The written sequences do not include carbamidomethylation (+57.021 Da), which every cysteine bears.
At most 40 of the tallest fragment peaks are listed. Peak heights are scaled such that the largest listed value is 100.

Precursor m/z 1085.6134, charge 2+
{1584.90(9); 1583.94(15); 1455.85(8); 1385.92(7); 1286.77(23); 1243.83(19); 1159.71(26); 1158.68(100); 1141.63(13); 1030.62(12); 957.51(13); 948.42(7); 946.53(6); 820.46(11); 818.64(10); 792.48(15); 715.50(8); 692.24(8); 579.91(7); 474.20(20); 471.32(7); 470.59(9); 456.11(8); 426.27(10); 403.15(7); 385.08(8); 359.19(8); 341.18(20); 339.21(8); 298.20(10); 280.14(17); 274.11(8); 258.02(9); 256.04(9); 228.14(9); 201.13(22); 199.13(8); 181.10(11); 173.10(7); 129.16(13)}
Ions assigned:
* 341.18 = y3
* 820.46 = y7
* 948.42 = y8
* 1158.68 = y10
* 579.91 = y10^2
* 1286.77 = y11
* 1385.92 = y12
* 1583.94 = y14
* 792.48 = y14^2
* 957.51 = y17^2
* 201.13 = b2
* 258.02 = b3
* 359.19 = b4
* 474.20 = b5
* 129.16 = y1-18
* 1141.63 = y10-17
* 456.11 = b5-18
* 715.50 = b14-18^2
* 173.10 = a2
* 1159.71 = y10 isotope
* 1584.90 = y14 isotope
Candidates:
1. AEGTDIPTVKPLKPRPEPPK, very strong, 99%
Modified residues: none; Calculated monoisotopic mass: 2169.2158 Da; Error: -1.6 ppm; Intensity explained: 66%; Bonds covered: 11 of 19; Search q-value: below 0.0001; Taxon: Homo sapiens; Order taken from the database: A1-E2, P7-T8, P11-L12, P14-E17, P18-K20

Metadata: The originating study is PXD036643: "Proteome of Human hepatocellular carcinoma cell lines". Species sampled: Homo sapiens. Digest: trypsin. Instrument: Q Exactive HF (fragmentation by HCD). MS2 resolution: low (0.5 m/z tolerance).